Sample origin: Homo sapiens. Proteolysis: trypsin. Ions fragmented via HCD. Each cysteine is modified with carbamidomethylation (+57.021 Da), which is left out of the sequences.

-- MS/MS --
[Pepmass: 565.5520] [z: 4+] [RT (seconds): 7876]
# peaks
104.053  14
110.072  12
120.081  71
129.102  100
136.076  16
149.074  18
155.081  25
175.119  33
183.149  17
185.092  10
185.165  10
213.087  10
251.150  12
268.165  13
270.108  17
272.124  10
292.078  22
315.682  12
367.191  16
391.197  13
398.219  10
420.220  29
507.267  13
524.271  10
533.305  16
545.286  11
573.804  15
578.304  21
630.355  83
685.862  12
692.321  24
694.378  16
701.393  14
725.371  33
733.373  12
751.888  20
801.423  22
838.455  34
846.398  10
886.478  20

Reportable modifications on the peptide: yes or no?
The answer is no.

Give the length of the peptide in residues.
Its length is 19 residues.

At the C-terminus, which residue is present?
That is arginine (R).

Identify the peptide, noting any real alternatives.
FKDPGLVDQLVKADSEWRR
Assignment confidence: confident
Could also be: none

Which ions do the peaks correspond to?
120.081 -> imm F | 175.119 -> y1 | 268.165 -> int PGL | 270.108 -> int DPG | 367.191 -> y5²⁺ | 391.197 -> b3 | 524.271 -> y8²⁺ | 573.804 -> y9²⁺ | 685.862 -> y11-NH3²⁺ | 694.378 -> y11²⁺ | 733.373 -> y5 | 751.888 -> y12²⁺ | 801.423 -> y13²⁺ | 886.478 -> y15²⁺

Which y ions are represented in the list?
y1, y5, y8, y9, y11, y12, y13 and y15.

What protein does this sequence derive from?
Serine--tRNA ligase, cytoplasmic (SARS1, P49591), residues 27 to 45.